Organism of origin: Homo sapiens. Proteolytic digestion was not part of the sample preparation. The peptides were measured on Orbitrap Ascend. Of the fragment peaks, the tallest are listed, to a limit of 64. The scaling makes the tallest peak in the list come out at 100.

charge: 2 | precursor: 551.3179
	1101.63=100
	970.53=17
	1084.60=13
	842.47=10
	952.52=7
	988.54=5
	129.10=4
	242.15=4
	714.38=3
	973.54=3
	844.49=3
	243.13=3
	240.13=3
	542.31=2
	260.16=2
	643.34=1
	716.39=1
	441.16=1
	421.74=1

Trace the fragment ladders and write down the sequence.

Since the precursor at m/z 551.3179 has charge 2+, its neutral mass is 1100.621 Da.

Stepping through the y ions from the C-terminus, beginning from water plus a proton (19.018):
y2 260.16: +241.14 = a gap (could be L/I + Q, in either order)
y ion 716.39: +456.23 = an unresolved gap
y ion 844.49: +128.10 = K
y ion 973.54: +129.05 = E
Step from the last y ion to MH+: 128.09 = K

The b series is read from the N-terminus and starts from a proton (1.007):
b ion 643.34: +642.33 = an unresolved gap
b ion 714.38: +71.04 = A
b ion 842.47: +128.09 = K
b ion 970.53: +128.06 = Q
Gap between the last b ion and the whole peptide (MH+, less water): 113.09 = L/I

From b 643.34, y 716.39 and the neutral mass: 257.09 = a gap (could be E + Q, in either order)

From these steps alone: KEK{257.09}AKQL. Read L as L or I.

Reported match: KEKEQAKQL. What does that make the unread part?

Gap 257.09 -> EQ (257.101)
Calculated mass 1100.619 Da; observed 1100.621 Da.

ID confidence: 0.99
Marked peaks:
y2 260.16
y6 716.39
y7 844.49
y8 973.54
b5 643.34
b6 714.38
b7 842.47
b7++ 421.74
b8 970.53
y2-H2O 242.15
y2-NH3 243.13
b2-H2O 240.13
b8-H2O 952.52
p-H2O++ 542.31
p 1101.63